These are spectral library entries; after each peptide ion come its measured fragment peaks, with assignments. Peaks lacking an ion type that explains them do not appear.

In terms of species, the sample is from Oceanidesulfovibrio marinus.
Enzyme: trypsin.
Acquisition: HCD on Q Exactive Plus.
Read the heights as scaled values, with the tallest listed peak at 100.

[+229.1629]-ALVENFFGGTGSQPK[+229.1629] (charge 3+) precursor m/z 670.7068
m/z 101.071 I 4 <immonium Q>;
m/z 120.081 I 74 <immonium F>;
m/z 159.076 I 4 <GT internal>;
m/z 198.087 I 4 <SQ-H2O internal>;
m/z 205.097 I 2 <FG internal>;
m/z 216.098 I 5 <SQ internal>;
m/z 230.170 I 23 <tag ion>;
m/z 237.167 I 6 <y2^2>;
m/z 244.092 I 2 <EN internal>;
m/z 301.206 I 5 <b1>;
m/z 376.275 I 26 <y1>;
m/z 414.290 I 7 <b2>;
m/z 452.260 I 8 <y7^2>;
m/z 473.328 I 100 <y2>;
m/z 513.359 I 12 <b3>;
m/z 584.360 I 5 <y3-NH3>;
m/z 601.384 I 3 <y3>;
m/z 642.402 I 12 <b4>;
m/z 688.416 I 6 <y4>;
m/z 745.440 I 11 <y5>;
m/z 756.444 I 35 <b5>;
m/z 875.518 I 4 <a6>;
m/z 885.501 I 3 <b6-H2O>;
m/z 903.512 I 28 <b6>;
m/z 942.517 I 3 <y8-H2O>;
m/z 960.530 I 7 <y8>;
m/z 1050.581 I 10 <b7>;
m/z 1107.603 I 6 <b8>;
m/z 1164.630 I 3 <b9>
How sure: very strong, 99%

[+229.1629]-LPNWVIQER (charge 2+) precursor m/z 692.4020
m/z 112.087 I 4 <immonium R-NH3>;
m/z 158.092 I 7 <y1-NH3>;
m/z 159.091 I 4 <immonium W>;
m/z 175.119 I 55 <y1>;
m/z 212.103 I 5 <PN internal>;
m/z 230.170 I 100 <tag ion>;
m/z 242.149 I 3 <IQ internal>;
m/z 287.134 I 3 <y2-NH3>;
m/z 304.161 I 3 <y2>;
m/z 315.259 I 57 <a1>;
m/z 343.254 I 98 <b1>;
m/z 415.193 I 5 <y3-NH3>;
m/z 432.219 I 4 <y3>;
m/z 497.250 I 5 <PNWV internal>;
m/z 521.276 I 4 <y8^2>;
m/z 528.278 I 3 <y4-NH3>;
m/z 545.305 I 6 <y4>;
m/z 554.349 I 6 <b3>;
m/z 610.336 I 3 <PNWVI internal>;
m/z 644.372 I 5 <y5>;
m/z 683.888 I 8 <p-NH3^2>;
m/z 740.428 I 12 <b4>;
m/z 830.450 I 6 <y6>;
m/z 839.498 I 14 <b5>;
m/z 944.494 I 5 <y7>;
m/z 952.581 I 7 <b6>;
m/z 1024.523 I 4 <y8-NH3>;
m/z 1041.547 I 94 <y8>;
m/z 1080.640 I 3 <b7>;
m/z 1209.673 I 6 <b8>
How sure: very strong, 99%

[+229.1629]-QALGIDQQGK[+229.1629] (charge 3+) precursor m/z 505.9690
m/z 101.071 I 12 <immonium Q>;
m/z 230.170 I 62 <tag ion>;
m/z 272.667 I 6 <y3-NH3^2>;
m/z 286.140 I 7 <GID internal>;
m/z 358.228 I 8 <b1>;
m/z 376.275 I 41 <y1>;
m/z 429.265 I 27 <b2>;
m/z 433.296 I 100 <y2>;
m/z 542.349 I 25 <b3>;
m/z 561.355 I 30 <y3>;
m/z 599.374 I 70 <b4>;
m/z 672.389 I 10 <y4-NH3>;
m/z 684.462 I 6 <a5>;
m/z 712.454 I 22 <b5>;
m/z 827.483 I 16 <b6>
How sure: very strong, 99%

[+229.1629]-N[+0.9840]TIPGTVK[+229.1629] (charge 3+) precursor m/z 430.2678
m/z 230.170 I 27 <tag ion>;
m/z 238.118 I 8 <PGT-H2O internal>;
m/z 256.129 I 8 <PGT internal>;
m/z 308.204 I 12 <y4-H2O^2>;
m/z 345.196 I 16 <b1>;
m/z 356.731 I 35 <y5-H2O^2>;
m/z 365.735 I 15 <y5^2>;
m/z 376.275 I 100 <y1>;
m/z 418.249 I 13 <a2>;
m/z 446.244 I 83 <b2>;
m/z 475.343 I 32 <y2>;
m/z 531.333 I 26 <a3>;
m/z 541.317 I 8 <b3-H2O>;
m/z 559.328 I 67 <b3>;
m/z 576.391 I 12 <y3>;
m/z 615.402 I 19 <y4-H2O>;
m/z 633.412 I 27 <y4>;
m/z 712.454 I 12 <y5-H2O>;
m/z 713.398 I 9 <b5>
How sure: very strong, 99%